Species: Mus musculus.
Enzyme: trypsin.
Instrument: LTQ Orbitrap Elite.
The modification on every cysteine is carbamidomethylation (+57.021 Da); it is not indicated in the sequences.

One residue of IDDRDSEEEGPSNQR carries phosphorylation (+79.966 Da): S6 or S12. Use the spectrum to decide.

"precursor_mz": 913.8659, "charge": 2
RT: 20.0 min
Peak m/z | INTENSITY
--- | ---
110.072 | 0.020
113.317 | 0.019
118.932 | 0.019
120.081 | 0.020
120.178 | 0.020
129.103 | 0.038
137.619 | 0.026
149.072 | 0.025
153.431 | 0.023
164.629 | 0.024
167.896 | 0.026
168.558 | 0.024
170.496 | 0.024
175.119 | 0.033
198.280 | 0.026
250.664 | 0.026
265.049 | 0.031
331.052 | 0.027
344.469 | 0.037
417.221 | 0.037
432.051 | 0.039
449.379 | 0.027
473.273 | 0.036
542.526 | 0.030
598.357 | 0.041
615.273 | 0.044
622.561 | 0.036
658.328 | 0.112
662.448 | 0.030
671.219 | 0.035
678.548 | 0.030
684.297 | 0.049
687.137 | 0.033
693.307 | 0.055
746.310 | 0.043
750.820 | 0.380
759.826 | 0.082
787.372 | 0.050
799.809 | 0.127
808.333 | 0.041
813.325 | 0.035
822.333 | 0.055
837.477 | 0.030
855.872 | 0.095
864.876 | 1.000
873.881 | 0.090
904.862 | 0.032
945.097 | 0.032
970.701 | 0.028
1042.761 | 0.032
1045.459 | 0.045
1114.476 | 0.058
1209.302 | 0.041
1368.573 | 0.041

The modification lies on S6, hence IDDRDS[Phospho]EEEGPSNQR. S6, not S12, is consistent with y(6)+ at 658.328, y(7)+ at 787.372 and y(9)+ at 1045.459.

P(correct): 0.99
Annotated peaks:
mz,ion
175.12,y(1)+
417.22,y(3)+
615.27,b(5)+
658.33,y(6)+
684.30,b(6)-H3PO4+
693.31,y(12)-H3PO4++
750.82,y(13)-H3PO4++
787.37,y(7)+
799.81,y(13)++
808.33,y(14)-H3PO4++
864.88,parent-H3PO4++
904.86,parent-H2O++
1045.46,y(9)+
1114.48,y(10)-H3PO4+